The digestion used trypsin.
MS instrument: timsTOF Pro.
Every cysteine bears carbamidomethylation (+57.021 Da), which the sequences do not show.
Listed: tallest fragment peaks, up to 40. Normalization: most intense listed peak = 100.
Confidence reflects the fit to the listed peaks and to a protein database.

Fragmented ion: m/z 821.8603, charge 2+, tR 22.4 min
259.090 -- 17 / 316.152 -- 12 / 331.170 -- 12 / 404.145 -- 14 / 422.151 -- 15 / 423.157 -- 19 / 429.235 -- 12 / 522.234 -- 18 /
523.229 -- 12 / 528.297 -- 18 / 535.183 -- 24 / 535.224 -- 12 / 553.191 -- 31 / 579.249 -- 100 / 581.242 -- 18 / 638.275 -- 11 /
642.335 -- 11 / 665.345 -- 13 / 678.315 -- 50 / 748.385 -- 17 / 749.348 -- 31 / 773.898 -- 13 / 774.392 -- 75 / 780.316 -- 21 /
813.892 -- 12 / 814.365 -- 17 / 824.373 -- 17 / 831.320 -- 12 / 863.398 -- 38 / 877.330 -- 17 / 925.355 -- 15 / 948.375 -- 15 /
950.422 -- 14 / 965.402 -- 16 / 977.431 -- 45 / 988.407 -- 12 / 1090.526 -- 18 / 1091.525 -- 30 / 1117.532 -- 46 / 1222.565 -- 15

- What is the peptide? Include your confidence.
  - EEYMLNNAVGSCQK - 0.99

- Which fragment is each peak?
  259.090 = b2 | 404.145 = b3-18 | 422.151 = b3 | 522.234 = y4 | 535.183 = b4-18 | 553.191 = b4 | 579.249 = y5 | 678.315 = y6 | 749.348 = y7 | 780.316 = b6 | 863.398 = y8 | 877.330 = b7-17 | 948.375 = b8-17 | 965.402 = b8 | 977.431 = y9 | 1090.526 = y10

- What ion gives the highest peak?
  The ion observed at m/z 579.249 is y5. It represents the last 5 residues (GSCQK), charge 1+.

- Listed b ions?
  b2, b3, b4, b6 and b8.

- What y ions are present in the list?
  y4, y5, y6, y7, y8, y9 and y10.